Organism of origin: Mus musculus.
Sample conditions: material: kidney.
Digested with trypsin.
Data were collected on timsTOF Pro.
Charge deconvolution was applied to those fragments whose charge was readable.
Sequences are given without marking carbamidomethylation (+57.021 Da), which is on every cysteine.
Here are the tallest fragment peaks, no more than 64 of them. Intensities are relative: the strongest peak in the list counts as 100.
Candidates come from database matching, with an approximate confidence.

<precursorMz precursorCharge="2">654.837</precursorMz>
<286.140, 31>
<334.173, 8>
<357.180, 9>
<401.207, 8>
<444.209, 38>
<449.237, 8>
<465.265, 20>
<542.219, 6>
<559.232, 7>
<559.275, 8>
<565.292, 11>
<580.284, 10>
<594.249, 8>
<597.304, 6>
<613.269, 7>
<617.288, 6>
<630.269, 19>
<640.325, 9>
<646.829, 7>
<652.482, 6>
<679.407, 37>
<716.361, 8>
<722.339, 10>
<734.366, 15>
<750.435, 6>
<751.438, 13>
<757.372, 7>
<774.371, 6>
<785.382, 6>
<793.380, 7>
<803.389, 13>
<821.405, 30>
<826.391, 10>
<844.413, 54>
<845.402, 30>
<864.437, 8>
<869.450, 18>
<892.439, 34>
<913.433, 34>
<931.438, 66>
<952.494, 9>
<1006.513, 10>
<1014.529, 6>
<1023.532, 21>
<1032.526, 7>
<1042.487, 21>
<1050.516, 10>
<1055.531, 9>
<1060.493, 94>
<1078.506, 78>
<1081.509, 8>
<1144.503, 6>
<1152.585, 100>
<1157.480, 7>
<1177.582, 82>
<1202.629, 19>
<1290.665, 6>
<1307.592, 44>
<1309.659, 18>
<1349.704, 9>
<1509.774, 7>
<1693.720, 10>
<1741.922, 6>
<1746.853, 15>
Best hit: GEVASDAK[hydroxyisobutyryl]SFVL
Confidence: highly likely
PTMs: hydroxyisobutyrylation on K8 | Formula: C58H93N13O21 | Calculated monoisotopic mass: 1307.6609 Da | Bonds covered: 9 of 11 | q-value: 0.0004 | Order taken from the database: G1-V3
Identified fragments:
<286.140, 31> b3
<334.173, 8> unassigned
<357.180, 9> b4
<401.207, 8> unassigned
<444.209, 38> b5
<449.237, 8> internal-K[hydroxyisobutyryl]SF
<465.265, 20> y4
<542.219, 6> unassigned
<559.232, 7> b6
<559.275, 8> unassigned
<565.292, 11> unassigned
<580.284, 10> b11-H2O++
<594.249, 8> unassigned
<597.304, 6> unassigned
<613.269, 7> unassigned
<617.288, 6> unassigned
<630.269, 19> b7
<640.325, 9> unassigned
<646.829, 7> unassigned
<652.482, 6> unassigned
<679.407, 37> y5
<716.361, 8> unassigned
<722.339, 10> unassigned
<734.366, 15> unassigned
<750.435, 6> y6
<751.438, 13> unassigned
<757.372, 7> unassigned
<774.371, 6> unassigned
<785.382, 6> unassigned
<793.380, 7> unassigned
<803.389, 13> unassigned
<821.405, 30> unassigned
<826.391, 10> b8-H2O
<844.413, 54> b8
<845.402, 30> unassigned
<864.437, 8> unassigned
<869.450, 18> unassigned
<892.439, 34> unassigned
<913.433, 34> b9-H2O
<931.438, 66> b9
<952.494, 9> y8
<1006.513, 10> y9-NH3
<1014.529, 6> unassigned
<1023.532, 21> y9
<1032.526, 7> unassigned
<1042.487, 21> unassigned
<1050.516, 10> a10
<1055.531, 9> unassigned
<1060.493, 94> b10-H2O
<1078.506, 78> b10
<1081.509, 8> unassigned
<1144.503, 6> unassigned
<1152.585, 100> unassigned
<1157.480, 7> unassigned
<1177.582, 82> b11
<1202.629, 19> unassigned
<1290.665, 6> unassigned
<1307.592, 44> unassigned
<1309.659, 18> unassigned
<1349.704, 9> unassigned
<1509.774, 7> unassigned
<1693.720, 10> unassigned
<1741.922, 6> unassigned
<1746.853, 15> unassigned